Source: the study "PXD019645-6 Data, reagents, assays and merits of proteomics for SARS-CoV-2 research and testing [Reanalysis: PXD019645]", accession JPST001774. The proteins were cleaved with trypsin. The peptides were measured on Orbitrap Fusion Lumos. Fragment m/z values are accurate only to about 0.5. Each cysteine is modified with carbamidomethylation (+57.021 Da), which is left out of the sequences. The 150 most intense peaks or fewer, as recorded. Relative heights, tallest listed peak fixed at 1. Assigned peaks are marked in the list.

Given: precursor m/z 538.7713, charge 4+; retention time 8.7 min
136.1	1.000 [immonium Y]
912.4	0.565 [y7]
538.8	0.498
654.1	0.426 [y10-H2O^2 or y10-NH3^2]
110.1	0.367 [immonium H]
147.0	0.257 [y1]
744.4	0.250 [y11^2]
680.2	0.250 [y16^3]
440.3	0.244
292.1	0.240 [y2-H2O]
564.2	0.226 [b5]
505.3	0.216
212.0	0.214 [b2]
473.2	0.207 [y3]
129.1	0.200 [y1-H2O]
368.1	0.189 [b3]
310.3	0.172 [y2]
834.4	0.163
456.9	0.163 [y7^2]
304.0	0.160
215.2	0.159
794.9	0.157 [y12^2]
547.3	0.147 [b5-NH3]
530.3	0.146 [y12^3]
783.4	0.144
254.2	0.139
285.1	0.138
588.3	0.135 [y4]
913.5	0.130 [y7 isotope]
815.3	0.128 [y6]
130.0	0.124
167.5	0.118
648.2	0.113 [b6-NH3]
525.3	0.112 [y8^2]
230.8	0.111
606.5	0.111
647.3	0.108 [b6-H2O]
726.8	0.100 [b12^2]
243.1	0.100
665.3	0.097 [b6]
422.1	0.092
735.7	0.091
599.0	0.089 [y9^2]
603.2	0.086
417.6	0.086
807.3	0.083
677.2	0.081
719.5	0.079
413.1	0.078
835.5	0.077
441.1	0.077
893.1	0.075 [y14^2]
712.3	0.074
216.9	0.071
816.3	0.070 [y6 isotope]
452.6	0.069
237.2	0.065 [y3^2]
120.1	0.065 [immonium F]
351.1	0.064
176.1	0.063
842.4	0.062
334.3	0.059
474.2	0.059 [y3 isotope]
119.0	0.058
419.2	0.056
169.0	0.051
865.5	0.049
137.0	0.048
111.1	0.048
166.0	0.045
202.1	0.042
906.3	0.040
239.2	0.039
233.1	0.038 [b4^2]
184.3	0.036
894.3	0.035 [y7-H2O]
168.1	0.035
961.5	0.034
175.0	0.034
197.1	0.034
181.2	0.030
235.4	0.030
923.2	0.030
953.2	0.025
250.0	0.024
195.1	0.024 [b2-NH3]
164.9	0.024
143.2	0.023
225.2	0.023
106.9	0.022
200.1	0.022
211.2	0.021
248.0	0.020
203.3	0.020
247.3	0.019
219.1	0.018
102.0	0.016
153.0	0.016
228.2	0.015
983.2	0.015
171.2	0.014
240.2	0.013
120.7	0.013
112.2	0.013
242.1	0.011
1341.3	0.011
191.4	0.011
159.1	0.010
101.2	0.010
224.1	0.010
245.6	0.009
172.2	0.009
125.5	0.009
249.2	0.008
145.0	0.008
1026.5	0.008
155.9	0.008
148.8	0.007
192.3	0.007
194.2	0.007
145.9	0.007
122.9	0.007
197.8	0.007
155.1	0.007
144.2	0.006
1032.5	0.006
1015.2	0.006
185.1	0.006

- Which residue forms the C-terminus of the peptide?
  Lysine, written K.

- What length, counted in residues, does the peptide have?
  It has 17 residues.

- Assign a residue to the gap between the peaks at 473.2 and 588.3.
  The residue matching the gap of 115.1 is aspartate (D), residue mass 115.0.

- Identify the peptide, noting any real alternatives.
  1. NPRPVTYQFHPNLDYYK (prob. 0.99)